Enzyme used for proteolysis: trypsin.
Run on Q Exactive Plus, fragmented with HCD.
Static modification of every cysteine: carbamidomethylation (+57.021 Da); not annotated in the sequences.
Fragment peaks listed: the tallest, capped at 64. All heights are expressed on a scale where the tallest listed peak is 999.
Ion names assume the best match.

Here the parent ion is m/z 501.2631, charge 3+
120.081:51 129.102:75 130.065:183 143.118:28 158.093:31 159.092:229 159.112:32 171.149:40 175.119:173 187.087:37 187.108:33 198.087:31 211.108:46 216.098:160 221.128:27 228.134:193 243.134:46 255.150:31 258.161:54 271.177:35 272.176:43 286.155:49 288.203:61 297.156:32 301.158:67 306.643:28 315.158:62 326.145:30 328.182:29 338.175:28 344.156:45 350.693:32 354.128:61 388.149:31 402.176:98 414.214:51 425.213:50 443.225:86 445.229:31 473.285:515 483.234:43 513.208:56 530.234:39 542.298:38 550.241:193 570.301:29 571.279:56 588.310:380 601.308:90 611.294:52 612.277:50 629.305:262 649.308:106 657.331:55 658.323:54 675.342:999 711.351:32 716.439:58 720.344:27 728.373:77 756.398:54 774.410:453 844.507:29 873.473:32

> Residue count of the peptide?
13 residues long.

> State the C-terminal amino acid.
Arginine, i.e. R.

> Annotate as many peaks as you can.
y1 +R (175.119) | y2 +L (288.203) | y4 +GQ (473.285) | y5 +D (588.310) | y6 +S (675.342) | y6²⁺ (338.175) | y7 +V (774.410) | y8 +V (873.473) | b2 +VQ (228.134) | b4 +SQ (443.225) | b5 +W (629.305) | b6 +V (728.373) | y1-NH3 (158.093) | y2-NH3 (271.177) | y5-H2O (570.301) | y5-NH3 (571.279) | y6-H2O (657.331) | y7-H2O (756.398) | b2-NH3 (211.108) | b3-H2O (297.156) | b4-H2O (425.213) | b5-H2O (611.294) | b5-NH3 (612.277) | b6-NH3 (711.351) | a5 (601.308) | int(VS-CO) (159.112) | int(VS) (187.108) | int(QS-H2O) (198.087) | int(QS) (216.098) | int(WV-CO) (258.161) | int(WV) (286.155) | int(QSQ-H2O) (326.145) | int(QSQ) (344.156) | int(SDGQ) (388.149) | int(SQW) (402.176) | int(QWV) (414.214) | int(QSQW) (530.234) | Imm-W (159.092)

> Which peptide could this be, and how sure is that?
{"VQSQWVVSDGQLR": "99%"}

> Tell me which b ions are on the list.
b2, b4, b5 and b6.